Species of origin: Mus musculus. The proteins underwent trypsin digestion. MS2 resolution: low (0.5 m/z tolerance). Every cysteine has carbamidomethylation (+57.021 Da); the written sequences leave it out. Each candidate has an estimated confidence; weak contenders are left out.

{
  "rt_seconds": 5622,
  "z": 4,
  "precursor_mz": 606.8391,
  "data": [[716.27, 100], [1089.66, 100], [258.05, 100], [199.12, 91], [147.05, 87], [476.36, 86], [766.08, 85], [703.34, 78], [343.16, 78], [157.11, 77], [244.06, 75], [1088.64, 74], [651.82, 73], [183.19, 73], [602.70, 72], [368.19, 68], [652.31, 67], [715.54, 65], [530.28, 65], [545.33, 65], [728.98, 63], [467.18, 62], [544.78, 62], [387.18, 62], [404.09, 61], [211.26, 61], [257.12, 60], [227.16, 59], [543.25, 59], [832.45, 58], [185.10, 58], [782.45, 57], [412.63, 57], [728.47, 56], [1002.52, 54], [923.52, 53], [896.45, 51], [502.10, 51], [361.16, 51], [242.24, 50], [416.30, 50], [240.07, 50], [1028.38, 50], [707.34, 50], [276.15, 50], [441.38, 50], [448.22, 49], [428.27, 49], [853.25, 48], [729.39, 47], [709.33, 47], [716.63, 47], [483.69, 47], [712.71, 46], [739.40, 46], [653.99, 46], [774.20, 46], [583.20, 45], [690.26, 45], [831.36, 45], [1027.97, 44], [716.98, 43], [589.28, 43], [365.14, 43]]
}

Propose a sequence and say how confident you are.
IKKPLEDAVENVSGIKDAIQEK
Estimated probability: 0.99

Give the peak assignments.
716.27 → y13(2+)
147.05 → y1
703.34 → y6
1088.64 → y10
651.82 → y12(2+)
467.18 → b4
404.09 → y3
242.24 → b2
1028.38 → y19(2+)
276.15 → y2
709.33 → b6
712.71 → b13(2+)
831.36 → y7

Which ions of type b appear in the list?
b2, b4, b6 and b13.